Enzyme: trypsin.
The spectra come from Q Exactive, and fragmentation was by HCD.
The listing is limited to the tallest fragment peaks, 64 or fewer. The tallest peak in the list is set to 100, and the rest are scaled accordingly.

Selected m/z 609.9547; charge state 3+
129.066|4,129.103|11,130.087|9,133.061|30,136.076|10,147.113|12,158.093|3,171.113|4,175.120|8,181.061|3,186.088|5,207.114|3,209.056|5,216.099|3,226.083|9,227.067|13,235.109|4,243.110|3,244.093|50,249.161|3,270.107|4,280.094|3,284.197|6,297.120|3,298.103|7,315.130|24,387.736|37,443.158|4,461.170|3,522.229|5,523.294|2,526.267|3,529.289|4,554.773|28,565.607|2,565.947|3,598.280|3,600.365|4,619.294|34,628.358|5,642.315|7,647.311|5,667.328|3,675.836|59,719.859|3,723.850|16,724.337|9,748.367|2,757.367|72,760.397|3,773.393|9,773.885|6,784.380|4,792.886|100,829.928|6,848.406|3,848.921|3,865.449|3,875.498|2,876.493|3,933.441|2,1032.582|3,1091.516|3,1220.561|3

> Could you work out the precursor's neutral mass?
1826.842 Da = 3 × (m/z − 1.00728).

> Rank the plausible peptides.
DQAYLEGTC[Carbamidomethyl]MQSLRR - 99%

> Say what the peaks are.
792.886 y13(2+), 757.367 y12(2+), 675.836 y11(2+), 244.093 b2, 619.294 y10(2+), 554.773 y9(2+), 315.130 b3, 227.067 b2-NH3, 136.076 imm(Y), 226.083 b2-H2O, 175.120 y1, 298.103 b3-NH3, 235.109 int AY, 784.380 y13-NH3(2+), 848.406 y14-NH3(2+), 297.120 b3-H2O, 207.114 int AY-CO, 1091.516 y9-NH3, 216.099 a2, 667.328 y11-NH3(2+), 158.093 y1-NH3, 1220.561 y10-NH3, 526.267 y8(2+), 461.170 b4-NH3, 933.441 y7-NH3, 748.367 y12-H2O(2+)

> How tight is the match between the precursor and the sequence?
A theoretical m/z of 609.9541 puts the error at +1.0 ppm.

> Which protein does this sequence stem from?
H-2 class I histocompatibility antigen, Q7 alpha chain (H2-Q7, P14429), residues 177 to 191; the same sequence is also encoded elsewhere (other genes: 1).

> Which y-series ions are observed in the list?
y1, y8, y9, y10, y11, y12 and y13.

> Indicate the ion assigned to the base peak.
The ion at m/z 792.886 is y13(2+), corresponding to the last 13 residues (AYLEGTCMQSLRR), charge 2+.